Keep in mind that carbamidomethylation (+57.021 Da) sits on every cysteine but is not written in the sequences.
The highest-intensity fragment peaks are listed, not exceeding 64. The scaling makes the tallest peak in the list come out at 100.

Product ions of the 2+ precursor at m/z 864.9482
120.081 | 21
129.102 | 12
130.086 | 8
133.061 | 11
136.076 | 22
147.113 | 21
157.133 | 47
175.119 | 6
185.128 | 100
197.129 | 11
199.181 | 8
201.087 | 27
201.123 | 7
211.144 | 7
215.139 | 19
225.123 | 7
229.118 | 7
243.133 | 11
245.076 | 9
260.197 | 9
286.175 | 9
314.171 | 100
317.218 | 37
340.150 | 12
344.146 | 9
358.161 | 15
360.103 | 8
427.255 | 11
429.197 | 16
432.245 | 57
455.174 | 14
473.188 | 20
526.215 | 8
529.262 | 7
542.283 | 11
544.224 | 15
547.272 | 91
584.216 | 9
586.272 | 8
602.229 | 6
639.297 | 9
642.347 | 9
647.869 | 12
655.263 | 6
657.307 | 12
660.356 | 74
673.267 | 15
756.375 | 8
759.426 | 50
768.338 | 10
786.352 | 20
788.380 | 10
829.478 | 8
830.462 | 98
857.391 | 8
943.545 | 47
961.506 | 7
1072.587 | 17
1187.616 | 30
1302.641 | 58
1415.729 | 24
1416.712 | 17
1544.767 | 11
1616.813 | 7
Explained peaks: 314.171 (b3), 185.128 (b2), 830.462 (y8), 547.272 (y5), 660.356 (y6), 1302.641 (y12), 432.245 (y4), 759.426 (y7), 157.133 (a2), 943.545 (y9), 317.218 (y3), 1187.616 (y11), 201.087 (AE internal), 1415.729 (y13), 147.113 (y1), 473.188 (ELDD internal), 786.352 (b7), 215.139 (EL-CO internal), 1072.587 (y10), 429.197 (AELD internal), 358.161 (ELD internal), 657.307 (b6), 129.102 (y1-H2O), 340.150 (ELD-H2O internal), 427.255 (b4), 1544.767 (y14), 243.133 (EL internal), 542.283 (b5), 768.338 (b7-H2O), 245.076 (DE internal), 286.175 (a3), 344.146 (LDD internal), 639.297 (b6-H2O), 260.197 (y2), 642.347 (y6-H2O), 360.103 (DDE internal), 130.086 (y1-NH3), 529.262 (y5-H2O), 201.123 (LD-CO internal), 225.123 (EL-H2O internal), 229.118 (LD internal)
Match: IAELDDEIAVLN[Deamidated]DGLK
Estimated probability: 99%
PTMs: deamidation on N12
Elemental formula: C75H125N17O29
Calculated mass: 1727.8829 Da
Precursor mass error: -0.6 ppm
Matched intensity: 83%
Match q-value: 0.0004
Precursor neutral mass: 1727.882 Da
Residues whose order the peaks leave open: I1-A2

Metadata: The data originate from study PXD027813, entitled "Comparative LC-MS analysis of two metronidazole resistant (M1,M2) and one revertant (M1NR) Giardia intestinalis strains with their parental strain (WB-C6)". The origin of the sample is Giardia lamblia ATCC 50803. Proteomic comparison of two UV-mutagenesis-derived, in vitro selected metronidazole-resistant Giardia intestinalis lines (M1, M2) and a spontaneous sensitive revertant (M1NR) with their parental line WB-C6, to find changes underlying metronidazole resistance. Four replicates per line were grown without metronidazole; M1 was also grown with 20 µM metronidazole. Conditions of this sample: material: trophozoite cells; medium: TYI-S-33; strain: WB-C6; genotype: parental, metronidazole sensitive. The protease used was trypsin. Mass spectrometer: Q Exactive Plus. Fragmentation method: HCD.